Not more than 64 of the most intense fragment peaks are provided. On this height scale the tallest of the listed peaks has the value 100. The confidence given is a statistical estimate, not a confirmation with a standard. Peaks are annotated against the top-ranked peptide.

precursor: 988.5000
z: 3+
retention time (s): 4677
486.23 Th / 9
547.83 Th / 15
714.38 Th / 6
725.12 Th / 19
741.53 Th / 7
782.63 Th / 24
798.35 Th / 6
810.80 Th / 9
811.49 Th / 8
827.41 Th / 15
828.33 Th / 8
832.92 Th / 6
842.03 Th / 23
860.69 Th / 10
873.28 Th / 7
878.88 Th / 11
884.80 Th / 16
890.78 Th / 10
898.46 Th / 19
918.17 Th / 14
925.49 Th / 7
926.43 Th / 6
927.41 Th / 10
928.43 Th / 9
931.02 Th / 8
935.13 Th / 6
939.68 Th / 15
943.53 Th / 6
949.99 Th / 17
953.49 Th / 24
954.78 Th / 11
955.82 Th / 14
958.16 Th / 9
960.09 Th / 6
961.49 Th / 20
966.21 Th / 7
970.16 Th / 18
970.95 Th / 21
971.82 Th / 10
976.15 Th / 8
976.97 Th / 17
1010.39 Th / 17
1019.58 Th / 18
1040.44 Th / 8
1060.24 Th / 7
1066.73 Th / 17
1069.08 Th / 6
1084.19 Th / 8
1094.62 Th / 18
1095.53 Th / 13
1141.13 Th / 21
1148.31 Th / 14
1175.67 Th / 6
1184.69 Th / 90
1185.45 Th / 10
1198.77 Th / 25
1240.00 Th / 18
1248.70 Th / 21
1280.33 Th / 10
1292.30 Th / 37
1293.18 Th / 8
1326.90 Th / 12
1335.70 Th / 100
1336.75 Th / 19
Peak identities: y4 (486.23), y6 (714.38), y7 (827.41), y10 (1094.62), y10^2+ (547.83), y13^2+ (725.12), y14^2+ (782.63), y15^2+ (810.80), y16^2+ (860.69), y17^2+ (918.17), y18^2+ (953.49), y20^2+ (1066.73), y21^2+ (1148.31), y22^2+ (1198.77), y23^2+ (1280.33), b19^2+ (1019.58), b20^2+ (1069.08), b23^2+ (1240.00), b8-H2O (927.41), b9-H2O (1040.44), b20-H2O^2+ (1060.24), y19^2+ or b19-H2O^2+ (1010.39), y7 iso1 (828.33), y10 iso1 (1095.53)
Assignment: ESSTYTYLLADVGDPEKPAVLIDPVDR (confidence 0.99)
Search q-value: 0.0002 | Order not fixed by the main ion series: E1-T4, P15-K17, P18-A19, I22-D23, P24-R27

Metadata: Cleavage enzyme: trypsin. Fragmentation used: CID. Fragment tolerance: 0.5 m/z.